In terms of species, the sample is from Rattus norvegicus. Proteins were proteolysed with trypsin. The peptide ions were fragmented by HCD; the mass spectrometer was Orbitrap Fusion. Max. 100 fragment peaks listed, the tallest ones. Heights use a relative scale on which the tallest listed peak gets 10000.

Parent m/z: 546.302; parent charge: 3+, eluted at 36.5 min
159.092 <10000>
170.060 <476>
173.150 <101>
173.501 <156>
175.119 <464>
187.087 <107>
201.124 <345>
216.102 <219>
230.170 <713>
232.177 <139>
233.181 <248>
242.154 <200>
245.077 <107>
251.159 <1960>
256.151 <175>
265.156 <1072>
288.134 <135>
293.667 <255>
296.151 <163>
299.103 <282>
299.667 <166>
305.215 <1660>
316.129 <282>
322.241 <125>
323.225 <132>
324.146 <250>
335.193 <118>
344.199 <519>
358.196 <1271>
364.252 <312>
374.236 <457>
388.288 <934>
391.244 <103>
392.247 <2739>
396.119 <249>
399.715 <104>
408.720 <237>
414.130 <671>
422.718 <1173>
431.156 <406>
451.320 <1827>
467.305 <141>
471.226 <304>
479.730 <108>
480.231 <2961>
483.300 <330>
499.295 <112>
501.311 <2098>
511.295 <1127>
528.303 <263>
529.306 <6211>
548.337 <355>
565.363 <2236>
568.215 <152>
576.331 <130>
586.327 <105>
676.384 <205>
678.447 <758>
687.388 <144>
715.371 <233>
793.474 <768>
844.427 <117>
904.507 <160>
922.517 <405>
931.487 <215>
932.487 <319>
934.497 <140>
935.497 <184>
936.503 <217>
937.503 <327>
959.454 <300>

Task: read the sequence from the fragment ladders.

A neutral mass of 1635.884 Da follows from the precursor at m/z 546.302 with charge 3+.

We read the y series from the C-terminus, starting from water plus a proton (19.018):
y1 451.320: +432.302 = K(+304.21)
y2 565.363: +114.043 = N
y3 678.447: +113.084 = L/I
y4 793.474: +115.027 = D
y5 922.517: +129.043 = E
Last y ion to MH+: 714.37 = a stretch that the mass alone does not identify

b fragments, read from the N-terminus, starting with one proton (1.007):
b1 392.247: +391.240 = S with the terminal +304.21
b2 529.306: +137.059 = H
b4 844.427: +315.121 = possibly E + W (order not shown)
b5 959.454: +115.027 = D
Going from the last b ion to the whole peptide (MH+ minus water): 659.43 = a stretch that the mass alone does not identify

The complement of y 922.517 lies 186.08 from b 529.306: W

Record: peptide [+304.2071]-SHWEDLNK[+304.2071], matched; mass 1635.887 Da, calculated. Note that the steps do not separate L from I.

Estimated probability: 99%
Fragment matches:
- 159.092: W immonium
- 245.077: internal-ED
- 256.151: b_2-H2O^2+
- 265.156: b_2^2+
- 288.134: internal-WE-CO
- 296.151: internal-HW-CO
- 305.215: tag ion
- 316.129: internal-WE
- 324.146: internal-HW
- 358.196: b_3^2+
- 364.252: a_1
- 392.247: b_1
- 422.718: b_4^2+
- 431.156: internal-WED
- 451.320: y_1
- 471.226: b_5-H2O^2+
- 480.231: b_5^2+
- 501.311: a_2
- 511.295: b_2-H2O
- 529.306: b_2
- 548.337: y_2-NH3
- 565.363: y_2
- 568.215: internal-HWED
- 678.447: y_3
- 687.388: a_3
- 793.474: y_4
- 844.427: b_4
- 904.507: y_5-H2O
- 922.517: y_5
- 959.454: b_5